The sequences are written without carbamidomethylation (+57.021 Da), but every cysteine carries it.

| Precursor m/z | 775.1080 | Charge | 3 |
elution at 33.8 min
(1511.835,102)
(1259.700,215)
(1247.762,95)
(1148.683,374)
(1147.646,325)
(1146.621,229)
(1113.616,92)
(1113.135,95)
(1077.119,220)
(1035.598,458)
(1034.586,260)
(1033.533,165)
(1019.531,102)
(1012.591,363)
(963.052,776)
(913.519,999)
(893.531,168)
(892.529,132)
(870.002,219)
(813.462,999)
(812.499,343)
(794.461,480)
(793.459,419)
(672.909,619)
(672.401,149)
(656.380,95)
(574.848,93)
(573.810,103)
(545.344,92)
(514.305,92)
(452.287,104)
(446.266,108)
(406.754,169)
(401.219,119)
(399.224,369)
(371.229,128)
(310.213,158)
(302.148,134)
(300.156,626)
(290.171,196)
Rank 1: VAEVVSLPLRFDGQPAVVSIAR, probable
Elemental formula: C105H175N29O30
Calculated mass: 2322.3060 Da
Precursor mass error: -1.6 ppm
Explained intensity: 49%
Backbone bonds with an ion: 8 of 21
Protein: histidine kinase (MXAN_0195, Q1DFU6)
Protein's organism: Myxococcus xanthus
Residues the ladder does not order: V1-A2, P8-Q14, P15-V17, V18-R22
Peak identities:
545.344 y5
812.499 y8 +PAV
406.754 y8^2
813.462 y15^2
870.002 y16^2 +L
913.519 y17^2 +S
963.052 y18^2 +V
1012.591 y19^2 +V
1077.119 y20^2 +E
300.156 b3 +VAE
399.224 b4 +V
1511.835 b14
371.229 a4

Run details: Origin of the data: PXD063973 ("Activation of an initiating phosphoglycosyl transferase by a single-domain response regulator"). Species of origin: Myxococcus xanthus DK 1622. The proteins were cleaved with trypsin. Setup: Orbitrap Exploris 480, HCD.